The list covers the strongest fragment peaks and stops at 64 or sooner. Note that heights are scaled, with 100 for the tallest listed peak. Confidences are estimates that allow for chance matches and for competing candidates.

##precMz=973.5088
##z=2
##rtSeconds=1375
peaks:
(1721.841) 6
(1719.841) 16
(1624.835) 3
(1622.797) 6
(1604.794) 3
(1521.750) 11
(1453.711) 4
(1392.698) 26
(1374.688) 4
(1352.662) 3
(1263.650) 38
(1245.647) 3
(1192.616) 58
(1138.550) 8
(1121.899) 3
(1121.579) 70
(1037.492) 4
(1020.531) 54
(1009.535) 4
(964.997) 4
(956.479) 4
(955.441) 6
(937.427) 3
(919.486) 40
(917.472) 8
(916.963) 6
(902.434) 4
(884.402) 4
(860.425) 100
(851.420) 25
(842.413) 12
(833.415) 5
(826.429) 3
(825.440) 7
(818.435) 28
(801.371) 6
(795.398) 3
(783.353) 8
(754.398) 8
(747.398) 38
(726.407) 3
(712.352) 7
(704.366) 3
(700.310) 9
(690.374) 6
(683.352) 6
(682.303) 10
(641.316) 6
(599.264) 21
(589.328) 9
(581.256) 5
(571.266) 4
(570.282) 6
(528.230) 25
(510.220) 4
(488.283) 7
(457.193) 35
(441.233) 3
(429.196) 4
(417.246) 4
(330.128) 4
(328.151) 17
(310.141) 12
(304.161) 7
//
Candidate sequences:
  LLPTEEAATTTAGTTALER, probability 99%
PTMs: none
Molecular formula: C82H140N22O32
Calculated mass: 1945.0004 Da
Precursor error: +1.4 ppm
Bonds covered: 17 of 18
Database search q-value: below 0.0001
Protein match: Non-ribosomal peptide synthase MxcG (MXAN_3643, Q1D693)
Protein positions: 959-977
Neutral mass: 1945.003 Da
Residues whose order the peaks leave open: E18-R19
Annotated peaks: y2 (304.161) | int. PTE-H2O (310.141) | int. PTE (328.151) | int. EEA (330.128) | y3 (417.246) | int. LPTE (441.233) | int. PTEE (457.193) | y4 (488.283) | int. PTEEA (528.230) | y5 (589.328) | int. PTEEAA (599.264) | b6 (683.352) | y6 (690.374) | a7 (726.407) | y7 (747.398) | b7 (754.398) | y8 (818.435) | b8 (825.440) | y17-H2O 2+ (851.420) | y17 2+ (860.425) | y18 2+ (916.963) | y18 2+ 13C (917.472) | y9 (919.486) | precursor-NH3 2+ (964.997) | y10 (1020.531) | y11 (1121.579) | y12 (1192.616) | y13-H2O (1245.647) | y13 (1263.650) | y14-H2O (1374.688) | y14 (1392.698) | y15 (1521.750) | y16-H2O (1604.794) | y16 (1622.797) | b17-H2O (1624.835) | y17 (1719.841)

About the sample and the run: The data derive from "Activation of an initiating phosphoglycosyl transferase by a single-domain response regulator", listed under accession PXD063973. Sampled organism(s): Myxococcus xanthus DK 1622. Experimental condition: strain: DK1622 background; material: cells. Digestion: trypsin. MS instrument: Orbitrap Exploris 480 | fragmentation: HCD.